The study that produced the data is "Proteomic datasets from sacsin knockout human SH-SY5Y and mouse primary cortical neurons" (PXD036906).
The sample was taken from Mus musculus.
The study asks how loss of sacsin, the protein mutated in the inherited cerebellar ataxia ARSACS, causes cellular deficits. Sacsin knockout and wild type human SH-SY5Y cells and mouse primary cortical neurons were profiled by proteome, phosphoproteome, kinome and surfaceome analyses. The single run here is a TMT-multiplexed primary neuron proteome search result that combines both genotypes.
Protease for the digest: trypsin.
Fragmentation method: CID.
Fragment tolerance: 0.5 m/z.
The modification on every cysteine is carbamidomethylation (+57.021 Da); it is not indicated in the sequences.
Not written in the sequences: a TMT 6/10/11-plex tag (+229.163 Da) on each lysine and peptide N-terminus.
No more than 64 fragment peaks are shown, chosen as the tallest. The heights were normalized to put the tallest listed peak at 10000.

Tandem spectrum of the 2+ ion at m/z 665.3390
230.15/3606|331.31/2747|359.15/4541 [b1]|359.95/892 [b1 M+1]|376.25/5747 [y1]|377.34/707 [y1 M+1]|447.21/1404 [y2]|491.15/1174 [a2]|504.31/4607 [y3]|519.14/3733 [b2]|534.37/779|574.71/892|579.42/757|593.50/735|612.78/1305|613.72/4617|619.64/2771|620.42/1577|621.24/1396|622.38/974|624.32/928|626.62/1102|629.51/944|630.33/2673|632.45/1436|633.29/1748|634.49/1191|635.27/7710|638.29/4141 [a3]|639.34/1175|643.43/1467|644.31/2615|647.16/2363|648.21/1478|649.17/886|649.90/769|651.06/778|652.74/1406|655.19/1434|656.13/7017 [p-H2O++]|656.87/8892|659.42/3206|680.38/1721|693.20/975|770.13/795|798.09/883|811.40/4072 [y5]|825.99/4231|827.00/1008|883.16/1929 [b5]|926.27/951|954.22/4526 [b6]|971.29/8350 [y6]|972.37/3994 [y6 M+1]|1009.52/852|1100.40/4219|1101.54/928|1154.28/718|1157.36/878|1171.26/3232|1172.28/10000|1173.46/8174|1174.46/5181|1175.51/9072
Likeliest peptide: ECFCGAK
Certainty: 90%
Elemental formula: C51[13C]8H94N12[15N]2O16S2; Monoisotopic mass: 1328.6623 Da; Share of listed intensity explained: 32%; Cleavages seen: 5 of 6; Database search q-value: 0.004; Protein match: Disintegrin and metalloproteinase domain-containing protein 9 (Adam9, Q61072); Position in protein: 362-368; Protein's organism: Mus musculus; Measured neutral mass: 1328.663 Da